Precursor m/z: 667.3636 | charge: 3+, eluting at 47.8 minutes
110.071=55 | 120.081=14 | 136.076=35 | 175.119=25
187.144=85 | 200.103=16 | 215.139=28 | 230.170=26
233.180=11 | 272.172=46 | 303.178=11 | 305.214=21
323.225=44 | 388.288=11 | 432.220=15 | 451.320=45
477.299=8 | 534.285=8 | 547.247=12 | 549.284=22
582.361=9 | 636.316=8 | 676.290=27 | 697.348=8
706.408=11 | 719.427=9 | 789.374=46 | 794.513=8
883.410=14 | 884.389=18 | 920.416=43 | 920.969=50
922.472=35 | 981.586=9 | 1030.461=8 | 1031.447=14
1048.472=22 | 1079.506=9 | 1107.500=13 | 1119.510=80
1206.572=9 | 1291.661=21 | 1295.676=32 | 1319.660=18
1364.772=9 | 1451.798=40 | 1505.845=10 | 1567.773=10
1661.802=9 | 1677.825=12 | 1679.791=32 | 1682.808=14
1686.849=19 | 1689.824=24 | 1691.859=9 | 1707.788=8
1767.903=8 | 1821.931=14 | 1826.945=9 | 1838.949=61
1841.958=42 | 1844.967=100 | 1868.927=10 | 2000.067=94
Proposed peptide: none found
Measured neutral mass: 1999.069 Da

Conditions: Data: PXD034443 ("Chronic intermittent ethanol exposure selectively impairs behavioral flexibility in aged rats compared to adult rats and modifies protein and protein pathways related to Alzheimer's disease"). The analysed material came from Rattus norvegicus. Recorded for this sample: material: hippocampus; time: young adult (8 weeks old at start); tmt mix: ethanol gavage and water gavage rats; fraction: 23. The protease used was trypsin. Instrument of acquisition: Q Exactive HF.